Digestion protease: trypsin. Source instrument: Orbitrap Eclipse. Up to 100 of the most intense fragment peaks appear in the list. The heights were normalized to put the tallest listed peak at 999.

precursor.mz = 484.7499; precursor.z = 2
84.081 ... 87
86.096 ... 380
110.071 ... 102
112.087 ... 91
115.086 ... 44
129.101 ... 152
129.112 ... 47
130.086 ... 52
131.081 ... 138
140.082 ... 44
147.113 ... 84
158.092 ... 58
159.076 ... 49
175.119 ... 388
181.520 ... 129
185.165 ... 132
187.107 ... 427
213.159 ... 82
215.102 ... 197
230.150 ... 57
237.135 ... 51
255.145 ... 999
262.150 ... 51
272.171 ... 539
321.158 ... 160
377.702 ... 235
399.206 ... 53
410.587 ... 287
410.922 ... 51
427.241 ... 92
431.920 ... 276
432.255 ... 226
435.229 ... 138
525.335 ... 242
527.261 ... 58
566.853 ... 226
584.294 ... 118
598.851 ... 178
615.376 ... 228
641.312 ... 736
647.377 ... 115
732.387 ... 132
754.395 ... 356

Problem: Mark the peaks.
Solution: 86.096 [immonium L/I] | 110.071 [immonium H] | 112.087 [immonium R-NH3] | 129.112 [immonium R] | 158.092 [y(1)-NH3] | 175.119 [y(1)] | 185.165 [internal VI-CO] | 187.107 [a(2)] | 213.159 [internal VI] | 215.102 [b(2)] | 262.150 [y(2)] | 321.158 [y(6)^2] | 377.702 [y(7)^2] | 399.206 [y(3)] | 427.241 [y(8)^2] | 527.261 [y(4)] | 584.294 [y(5)] | 641.312 [y(6)] | 754.395 [y(7)]

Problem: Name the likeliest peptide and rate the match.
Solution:
- DVIGGQHSR | 99%

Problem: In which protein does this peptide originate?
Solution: Uncharacterized protein (TGME49_312420, S8EY22), residues 250 to 258.

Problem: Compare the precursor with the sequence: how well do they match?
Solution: Using the theoretical m/z of 484.7490, one obtains an error of +1.8 ppm.

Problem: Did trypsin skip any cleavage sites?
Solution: Zero.